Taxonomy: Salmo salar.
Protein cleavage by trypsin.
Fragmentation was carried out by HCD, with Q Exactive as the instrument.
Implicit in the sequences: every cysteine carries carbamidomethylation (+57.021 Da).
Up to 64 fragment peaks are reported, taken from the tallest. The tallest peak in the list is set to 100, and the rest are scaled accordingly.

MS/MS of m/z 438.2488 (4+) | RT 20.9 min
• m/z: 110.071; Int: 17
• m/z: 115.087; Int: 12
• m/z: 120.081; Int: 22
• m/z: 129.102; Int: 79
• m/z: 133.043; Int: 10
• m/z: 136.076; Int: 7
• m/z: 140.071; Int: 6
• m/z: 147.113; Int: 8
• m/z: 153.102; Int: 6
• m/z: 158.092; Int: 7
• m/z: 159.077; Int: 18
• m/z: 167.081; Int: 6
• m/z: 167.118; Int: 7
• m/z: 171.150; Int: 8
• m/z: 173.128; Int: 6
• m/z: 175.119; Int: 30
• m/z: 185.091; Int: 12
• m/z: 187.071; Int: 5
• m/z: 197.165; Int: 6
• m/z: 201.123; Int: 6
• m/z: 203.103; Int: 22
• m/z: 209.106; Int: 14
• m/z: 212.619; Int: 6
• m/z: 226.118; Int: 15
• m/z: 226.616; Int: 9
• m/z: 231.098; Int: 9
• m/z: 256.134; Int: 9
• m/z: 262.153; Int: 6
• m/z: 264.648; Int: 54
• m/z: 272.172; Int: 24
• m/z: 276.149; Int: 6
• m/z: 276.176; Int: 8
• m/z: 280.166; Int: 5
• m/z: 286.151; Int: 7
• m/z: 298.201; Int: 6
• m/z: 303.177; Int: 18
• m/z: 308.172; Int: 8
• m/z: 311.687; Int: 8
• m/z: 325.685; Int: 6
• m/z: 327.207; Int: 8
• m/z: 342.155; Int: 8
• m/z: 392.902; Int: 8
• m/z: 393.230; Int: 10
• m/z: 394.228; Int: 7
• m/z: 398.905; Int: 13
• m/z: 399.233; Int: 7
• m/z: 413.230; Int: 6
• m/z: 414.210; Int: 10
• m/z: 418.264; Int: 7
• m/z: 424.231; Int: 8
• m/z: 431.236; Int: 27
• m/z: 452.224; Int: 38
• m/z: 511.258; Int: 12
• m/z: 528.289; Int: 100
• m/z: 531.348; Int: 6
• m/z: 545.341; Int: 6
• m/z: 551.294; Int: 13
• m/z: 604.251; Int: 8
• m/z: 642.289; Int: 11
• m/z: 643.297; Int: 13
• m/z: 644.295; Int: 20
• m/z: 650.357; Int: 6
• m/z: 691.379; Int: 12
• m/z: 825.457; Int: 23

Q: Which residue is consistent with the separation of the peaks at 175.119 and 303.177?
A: The gap equals 128.058 and corresponds to glutamine (Q), which has a residue mass of 128.059.

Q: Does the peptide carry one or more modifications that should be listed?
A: Modifications to report: none.

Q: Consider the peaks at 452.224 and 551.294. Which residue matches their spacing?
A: Between the peaks lies a gap of 99.070, matching valine (V), for which the residue mass is 99.068.

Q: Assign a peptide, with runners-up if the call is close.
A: DKAHVVFKPSLPQQR (near certain)

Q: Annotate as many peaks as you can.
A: imm(H) = 110.071, imm(F) = 120.081, y1-17 = 158.092, int. PS-18 = 167.081, int. SL-28 = 173.128, y1 = 175.119, int. PS = 185.091, int. SL = 201.123, b2-18 = 226.118, b4^2 = 226.616, y4-17^2 = 256.134, y4^2 = 264.648, b5^2 = 276.149, y2-17 = 286.151, y2 = 303.177, int. AHV = 308.172, b6^2 = 325.685, y7^2 = 413.230, y3-17 = 414.210, a4 = 424.231, y3 = 431.236, b4 = 452.224, y4-17 = 511.258, y4 = 528.289, b5 = 551.294, b6 = 650.357, y7 = 825.457

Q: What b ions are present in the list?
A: b4, b5 and b6.

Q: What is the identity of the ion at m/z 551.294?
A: m/z 551.294: b5, the first 5 residues (DKAHV), charge 1+.

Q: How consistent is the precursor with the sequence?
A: theoretical_mz=438.2494; error=-1.4 ppm.

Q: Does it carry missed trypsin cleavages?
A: Yes; the enzyme missed 1, after K2.